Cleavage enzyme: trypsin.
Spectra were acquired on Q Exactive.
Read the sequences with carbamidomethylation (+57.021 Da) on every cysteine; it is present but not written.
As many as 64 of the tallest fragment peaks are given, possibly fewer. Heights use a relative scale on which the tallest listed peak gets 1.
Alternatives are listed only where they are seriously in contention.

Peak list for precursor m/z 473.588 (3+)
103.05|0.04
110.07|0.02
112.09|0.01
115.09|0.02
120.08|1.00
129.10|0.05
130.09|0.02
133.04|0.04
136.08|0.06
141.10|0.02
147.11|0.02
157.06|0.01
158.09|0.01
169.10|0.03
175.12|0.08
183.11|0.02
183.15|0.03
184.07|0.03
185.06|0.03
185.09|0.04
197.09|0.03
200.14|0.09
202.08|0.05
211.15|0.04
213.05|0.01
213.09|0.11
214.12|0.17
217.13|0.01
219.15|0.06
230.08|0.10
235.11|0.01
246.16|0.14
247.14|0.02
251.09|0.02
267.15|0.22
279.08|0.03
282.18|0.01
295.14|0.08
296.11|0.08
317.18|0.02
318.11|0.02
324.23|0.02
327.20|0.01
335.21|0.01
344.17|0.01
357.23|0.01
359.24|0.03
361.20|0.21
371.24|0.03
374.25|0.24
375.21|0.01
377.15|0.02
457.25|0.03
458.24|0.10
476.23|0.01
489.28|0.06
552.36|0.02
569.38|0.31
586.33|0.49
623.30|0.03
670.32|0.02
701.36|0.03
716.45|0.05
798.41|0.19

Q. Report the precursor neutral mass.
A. From (m/z − 1.00728) × 3 we get 1417.742 Da.

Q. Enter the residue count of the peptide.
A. It has 12 residues.

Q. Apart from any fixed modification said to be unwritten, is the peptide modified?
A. No, none.

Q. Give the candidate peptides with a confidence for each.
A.
1. FFVNLPDPDARK, 0.99

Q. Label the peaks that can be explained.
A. 112.09 [immonium R-17], 120.08 [immonium F], 129.10 [y1-18], 130.09 [y1-17], 147.11 [y1], 183.15 [internal LP-28], 185.09 [internal PD-28], 211.15 [internal LP], 213.09 [internal PD], 214.12 [internal VN], 219.15 [internal FV-28], 247.14 [internal FV], 267.15 [a2], 295.14 [b2], 327.20 [internal VNL], 357.23 [y3-17], 374.25 [y3], 489.28 [y4], 586.33 [y5], 701.36 [y6], 798.41 [y7]

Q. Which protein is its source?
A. Pyruvate:ferredoxin (Flavodoxin) oxidoreductase (nifJ, A0AAE6IT83, Treponema phagedenis), residues 793 to 804.

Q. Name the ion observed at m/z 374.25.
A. The signal at m/z 374.25 corresponds to y3, namely the last 3 residues (ARK), charge 1+.

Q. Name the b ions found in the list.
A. b2.

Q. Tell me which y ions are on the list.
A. y1, y3, y4, y5, y6 and y7.